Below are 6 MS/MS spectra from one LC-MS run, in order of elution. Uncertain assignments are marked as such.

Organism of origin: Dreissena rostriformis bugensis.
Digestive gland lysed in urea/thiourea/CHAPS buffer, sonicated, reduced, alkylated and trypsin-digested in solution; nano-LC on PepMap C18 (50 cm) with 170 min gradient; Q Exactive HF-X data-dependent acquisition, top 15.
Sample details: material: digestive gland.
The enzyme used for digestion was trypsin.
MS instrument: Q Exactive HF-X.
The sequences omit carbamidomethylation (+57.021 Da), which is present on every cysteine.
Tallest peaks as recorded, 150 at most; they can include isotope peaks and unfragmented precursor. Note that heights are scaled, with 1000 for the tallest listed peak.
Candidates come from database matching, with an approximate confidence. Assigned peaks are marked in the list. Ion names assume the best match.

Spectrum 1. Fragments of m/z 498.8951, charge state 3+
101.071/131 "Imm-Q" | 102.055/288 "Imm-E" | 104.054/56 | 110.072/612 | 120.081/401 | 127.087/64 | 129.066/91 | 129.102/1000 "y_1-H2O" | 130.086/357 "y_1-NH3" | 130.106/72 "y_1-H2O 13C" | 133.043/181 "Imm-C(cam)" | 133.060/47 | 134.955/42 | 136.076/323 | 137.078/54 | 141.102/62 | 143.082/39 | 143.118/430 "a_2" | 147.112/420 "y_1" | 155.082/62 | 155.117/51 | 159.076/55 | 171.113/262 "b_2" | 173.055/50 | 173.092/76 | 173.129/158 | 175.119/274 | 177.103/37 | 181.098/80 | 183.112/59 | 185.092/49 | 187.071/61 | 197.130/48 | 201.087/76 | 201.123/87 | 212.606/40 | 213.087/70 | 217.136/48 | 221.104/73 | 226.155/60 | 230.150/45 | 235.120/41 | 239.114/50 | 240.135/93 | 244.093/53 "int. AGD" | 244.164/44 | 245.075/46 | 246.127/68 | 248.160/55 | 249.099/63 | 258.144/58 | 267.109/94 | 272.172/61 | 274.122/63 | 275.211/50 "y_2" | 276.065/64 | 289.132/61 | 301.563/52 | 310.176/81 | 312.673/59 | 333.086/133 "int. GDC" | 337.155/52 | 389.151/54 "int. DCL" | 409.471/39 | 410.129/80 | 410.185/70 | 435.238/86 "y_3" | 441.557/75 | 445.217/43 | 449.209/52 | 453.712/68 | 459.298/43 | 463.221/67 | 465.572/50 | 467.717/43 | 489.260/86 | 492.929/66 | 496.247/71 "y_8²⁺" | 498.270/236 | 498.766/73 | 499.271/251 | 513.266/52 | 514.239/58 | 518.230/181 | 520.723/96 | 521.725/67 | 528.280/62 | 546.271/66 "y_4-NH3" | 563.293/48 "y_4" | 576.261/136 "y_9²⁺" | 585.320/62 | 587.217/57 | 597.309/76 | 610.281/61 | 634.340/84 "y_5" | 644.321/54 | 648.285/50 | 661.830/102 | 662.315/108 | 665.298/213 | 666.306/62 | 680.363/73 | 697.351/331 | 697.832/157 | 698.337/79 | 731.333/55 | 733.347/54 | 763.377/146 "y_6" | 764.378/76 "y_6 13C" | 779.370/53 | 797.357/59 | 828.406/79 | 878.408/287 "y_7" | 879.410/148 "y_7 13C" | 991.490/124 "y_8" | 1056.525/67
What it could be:
#1 VAGDCLDEAQCKK via the M+1 peak (confidence 99%)

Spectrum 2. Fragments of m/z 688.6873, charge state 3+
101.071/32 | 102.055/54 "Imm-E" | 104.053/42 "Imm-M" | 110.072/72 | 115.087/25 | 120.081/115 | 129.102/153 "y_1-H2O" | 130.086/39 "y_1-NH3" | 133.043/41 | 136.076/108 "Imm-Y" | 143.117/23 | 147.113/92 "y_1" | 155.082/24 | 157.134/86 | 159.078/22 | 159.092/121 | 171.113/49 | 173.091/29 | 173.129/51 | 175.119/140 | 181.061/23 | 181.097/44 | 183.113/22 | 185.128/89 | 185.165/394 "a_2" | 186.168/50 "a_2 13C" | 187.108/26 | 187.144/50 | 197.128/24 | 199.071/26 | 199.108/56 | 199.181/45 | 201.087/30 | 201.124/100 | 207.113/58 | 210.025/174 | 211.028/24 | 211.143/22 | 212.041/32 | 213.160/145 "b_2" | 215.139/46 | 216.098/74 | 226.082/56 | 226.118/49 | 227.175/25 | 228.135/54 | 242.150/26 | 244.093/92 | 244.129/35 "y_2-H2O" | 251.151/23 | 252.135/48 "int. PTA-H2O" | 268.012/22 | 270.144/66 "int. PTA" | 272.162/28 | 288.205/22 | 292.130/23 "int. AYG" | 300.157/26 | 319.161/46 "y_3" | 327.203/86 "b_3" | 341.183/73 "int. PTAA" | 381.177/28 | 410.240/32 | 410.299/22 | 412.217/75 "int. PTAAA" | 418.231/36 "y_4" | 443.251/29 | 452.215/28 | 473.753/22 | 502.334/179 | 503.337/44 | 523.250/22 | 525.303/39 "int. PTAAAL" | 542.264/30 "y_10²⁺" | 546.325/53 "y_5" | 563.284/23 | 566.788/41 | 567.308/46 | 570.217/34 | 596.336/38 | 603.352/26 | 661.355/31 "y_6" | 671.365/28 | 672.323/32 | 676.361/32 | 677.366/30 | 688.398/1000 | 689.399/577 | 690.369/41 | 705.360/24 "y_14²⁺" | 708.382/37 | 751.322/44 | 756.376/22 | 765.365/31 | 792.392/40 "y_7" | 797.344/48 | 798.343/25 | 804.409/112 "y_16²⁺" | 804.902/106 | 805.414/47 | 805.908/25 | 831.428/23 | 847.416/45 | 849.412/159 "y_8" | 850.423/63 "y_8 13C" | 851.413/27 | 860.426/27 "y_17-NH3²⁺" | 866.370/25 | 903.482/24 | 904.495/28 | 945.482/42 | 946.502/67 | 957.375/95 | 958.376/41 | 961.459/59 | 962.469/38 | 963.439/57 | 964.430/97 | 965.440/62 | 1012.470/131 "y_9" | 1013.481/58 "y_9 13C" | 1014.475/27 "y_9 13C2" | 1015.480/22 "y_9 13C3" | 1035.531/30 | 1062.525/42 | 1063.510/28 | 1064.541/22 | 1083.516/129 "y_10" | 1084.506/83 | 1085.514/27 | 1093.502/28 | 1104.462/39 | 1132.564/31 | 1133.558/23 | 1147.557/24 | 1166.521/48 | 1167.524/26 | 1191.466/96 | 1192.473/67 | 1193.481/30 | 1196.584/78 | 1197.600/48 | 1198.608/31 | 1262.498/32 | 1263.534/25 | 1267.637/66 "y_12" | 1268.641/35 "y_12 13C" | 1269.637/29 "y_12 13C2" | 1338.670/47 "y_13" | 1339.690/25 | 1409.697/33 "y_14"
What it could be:
#1 VINEPTAAALAYGMDKVGDK via the M+1 peak (confidence 98%)

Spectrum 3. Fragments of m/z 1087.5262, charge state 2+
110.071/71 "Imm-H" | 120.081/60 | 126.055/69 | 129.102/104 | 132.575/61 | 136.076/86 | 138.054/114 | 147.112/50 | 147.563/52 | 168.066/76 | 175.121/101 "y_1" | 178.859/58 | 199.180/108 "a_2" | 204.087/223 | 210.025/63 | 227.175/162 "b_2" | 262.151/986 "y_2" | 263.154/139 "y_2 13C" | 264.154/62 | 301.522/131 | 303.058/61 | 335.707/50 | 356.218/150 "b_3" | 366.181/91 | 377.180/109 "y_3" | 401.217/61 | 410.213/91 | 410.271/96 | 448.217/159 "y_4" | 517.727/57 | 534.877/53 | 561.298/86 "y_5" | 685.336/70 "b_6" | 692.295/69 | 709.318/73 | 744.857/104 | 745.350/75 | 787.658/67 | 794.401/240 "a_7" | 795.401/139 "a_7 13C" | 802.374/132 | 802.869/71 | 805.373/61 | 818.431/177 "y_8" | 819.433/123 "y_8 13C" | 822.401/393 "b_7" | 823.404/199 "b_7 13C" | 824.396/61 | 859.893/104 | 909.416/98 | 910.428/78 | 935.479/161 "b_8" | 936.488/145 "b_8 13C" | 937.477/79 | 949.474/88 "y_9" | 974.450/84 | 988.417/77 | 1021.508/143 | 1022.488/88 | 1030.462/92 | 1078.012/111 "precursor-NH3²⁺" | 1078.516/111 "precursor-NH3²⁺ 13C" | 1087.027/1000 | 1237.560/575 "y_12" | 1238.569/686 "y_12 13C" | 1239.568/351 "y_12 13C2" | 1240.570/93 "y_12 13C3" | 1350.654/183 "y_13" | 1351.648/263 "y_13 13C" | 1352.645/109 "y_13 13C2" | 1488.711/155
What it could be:
#1 ILEVDDHIGCAMSGLIADSR via the M+2 peak (confidence 99%)

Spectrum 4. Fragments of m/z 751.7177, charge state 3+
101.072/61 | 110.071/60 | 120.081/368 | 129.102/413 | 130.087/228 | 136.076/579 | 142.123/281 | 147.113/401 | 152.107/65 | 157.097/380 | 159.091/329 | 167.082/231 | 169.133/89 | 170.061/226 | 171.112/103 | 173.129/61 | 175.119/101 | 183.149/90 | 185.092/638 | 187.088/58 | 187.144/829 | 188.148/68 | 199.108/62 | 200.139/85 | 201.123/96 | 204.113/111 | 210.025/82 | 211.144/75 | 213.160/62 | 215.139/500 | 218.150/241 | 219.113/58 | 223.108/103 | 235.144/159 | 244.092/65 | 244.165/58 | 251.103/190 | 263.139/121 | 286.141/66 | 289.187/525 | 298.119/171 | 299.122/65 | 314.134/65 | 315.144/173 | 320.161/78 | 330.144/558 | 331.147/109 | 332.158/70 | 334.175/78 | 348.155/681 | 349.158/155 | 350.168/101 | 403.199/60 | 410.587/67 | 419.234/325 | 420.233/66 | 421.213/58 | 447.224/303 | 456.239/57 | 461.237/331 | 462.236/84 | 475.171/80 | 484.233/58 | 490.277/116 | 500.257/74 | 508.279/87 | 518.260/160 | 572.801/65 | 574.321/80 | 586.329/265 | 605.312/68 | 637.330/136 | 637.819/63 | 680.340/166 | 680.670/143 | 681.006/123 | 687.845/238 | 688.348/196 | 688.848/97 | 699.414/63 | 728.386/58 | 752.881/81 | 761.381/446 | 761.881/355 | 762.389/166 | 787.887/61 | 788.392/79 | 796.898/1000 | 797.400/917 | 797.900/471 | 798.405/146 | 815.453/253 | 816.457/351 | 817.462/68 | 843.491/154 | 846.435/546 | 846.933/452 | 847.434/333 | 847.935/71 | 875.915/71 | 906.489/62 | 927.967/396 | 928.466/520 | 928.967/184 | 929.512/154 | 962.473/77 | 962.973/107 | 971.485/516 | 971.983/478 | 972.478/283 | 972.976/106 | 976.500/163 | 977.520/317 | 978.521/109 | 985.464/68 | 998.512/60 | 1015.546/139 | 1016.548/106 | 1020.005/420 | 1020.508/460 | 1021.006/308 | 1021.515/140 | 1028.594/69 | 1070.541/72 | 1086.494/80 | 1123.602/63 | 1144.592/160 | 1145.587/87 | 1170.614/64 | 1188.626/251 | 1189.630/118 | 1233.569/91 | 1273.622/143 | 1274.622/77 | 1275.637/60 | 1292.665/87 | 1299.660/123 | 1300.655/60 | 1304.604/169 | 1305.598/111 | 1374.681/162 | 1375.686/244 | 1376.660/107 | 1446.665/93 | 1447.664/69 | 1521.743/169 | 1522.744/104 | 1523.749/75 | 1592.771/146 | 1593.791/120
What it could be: unidentified

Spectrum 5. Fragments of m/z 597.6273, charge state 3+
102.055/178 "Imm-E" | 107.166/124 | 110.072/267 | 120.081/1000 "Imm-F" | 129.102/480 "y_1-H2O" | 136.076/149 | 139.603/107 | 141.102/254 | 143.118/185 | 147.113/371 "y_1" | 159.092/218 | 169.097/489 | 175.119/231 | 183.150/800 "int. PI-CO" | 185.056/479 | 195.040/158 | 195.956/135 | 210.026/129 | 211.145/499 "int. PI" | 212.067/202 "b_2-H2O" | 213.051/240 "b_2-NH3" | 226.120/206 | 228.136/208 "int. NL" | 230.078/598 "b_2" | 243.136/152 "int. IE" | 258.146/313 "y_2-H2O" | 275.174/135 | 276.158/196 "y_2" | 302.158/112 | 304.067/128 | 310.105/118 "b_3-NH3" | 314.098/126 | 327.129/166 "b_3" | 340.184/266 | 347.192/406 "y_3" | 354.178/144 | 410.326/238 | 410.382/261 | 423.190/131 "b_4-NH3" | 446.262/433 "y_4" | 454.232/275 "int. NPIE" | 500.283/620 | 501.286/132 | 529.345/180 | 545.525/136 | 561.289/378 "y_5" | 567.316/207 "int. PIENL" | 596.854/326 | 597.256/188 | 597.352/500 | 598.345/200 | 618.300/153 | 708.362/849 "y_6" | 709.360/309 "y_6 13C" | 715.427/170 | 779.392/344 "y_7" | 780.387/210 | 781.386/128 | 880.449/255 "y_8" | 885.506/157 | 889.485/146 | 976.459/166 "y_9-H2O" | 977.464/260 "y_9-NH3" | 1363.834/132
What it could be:
#1 DNPIENLNTAFDVAEK via the M+1 peak (confidence 98%)

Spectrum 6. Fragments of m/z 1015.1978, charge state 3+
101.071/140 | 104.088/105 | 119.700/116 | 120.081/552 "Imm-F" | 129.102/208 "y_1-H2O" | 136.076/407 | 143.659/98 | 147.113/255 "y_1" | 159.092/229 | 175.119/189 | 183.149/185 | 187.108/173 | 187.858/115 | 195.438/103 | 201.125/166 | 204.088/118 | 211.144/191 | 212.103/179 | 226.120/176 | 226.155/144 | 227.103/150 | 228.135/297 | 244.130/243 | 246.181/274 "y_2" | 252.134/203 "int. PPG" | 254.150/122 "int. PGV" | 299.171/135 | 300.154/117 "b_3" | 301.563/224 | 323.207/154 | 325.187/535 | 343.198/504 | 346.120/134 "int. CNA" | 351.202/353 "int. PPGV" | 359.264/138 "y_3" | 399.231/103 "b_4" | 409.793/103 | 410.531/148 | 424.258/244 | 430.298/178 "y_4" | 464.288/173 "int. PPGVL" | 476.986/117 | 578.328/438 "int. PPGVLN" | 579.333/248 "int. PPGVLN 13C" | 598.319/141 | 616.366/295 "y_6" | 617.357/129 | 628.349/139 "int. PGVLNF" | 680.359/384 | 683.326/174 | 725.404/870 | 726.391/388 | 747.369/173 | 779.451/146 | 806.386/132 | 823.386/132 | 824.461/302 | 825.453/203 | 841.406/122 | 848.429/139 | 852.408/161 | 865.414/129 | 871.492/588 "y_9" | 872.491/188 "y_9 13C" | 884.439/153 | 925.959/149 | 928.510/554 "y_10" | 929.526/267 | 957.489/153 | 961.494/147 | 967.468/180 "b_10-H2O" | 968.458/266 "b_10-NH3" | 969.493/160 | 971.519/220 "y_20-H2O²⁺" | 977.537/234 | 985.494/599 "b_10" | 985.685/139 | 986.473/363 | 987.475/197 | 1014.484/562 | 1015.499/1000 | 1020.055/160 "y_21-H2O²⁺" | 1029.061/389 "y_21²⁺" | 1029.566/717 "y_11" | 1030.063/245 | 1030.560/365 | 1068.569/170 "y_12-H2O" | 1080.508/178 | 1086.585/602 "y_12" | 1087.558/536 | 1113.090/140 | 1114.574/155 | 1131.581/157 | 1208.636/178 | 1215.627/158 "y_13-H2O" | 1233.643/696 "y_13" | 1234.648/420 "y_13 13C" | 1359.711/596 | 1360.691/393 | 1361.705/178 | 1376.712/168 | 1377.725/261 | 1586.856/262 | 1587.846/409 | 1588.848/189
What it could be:
#1 LGEVCNAAGLPPGVLNFVFGTGPSAGEAIVK via the M+2 peak (confidence 85%)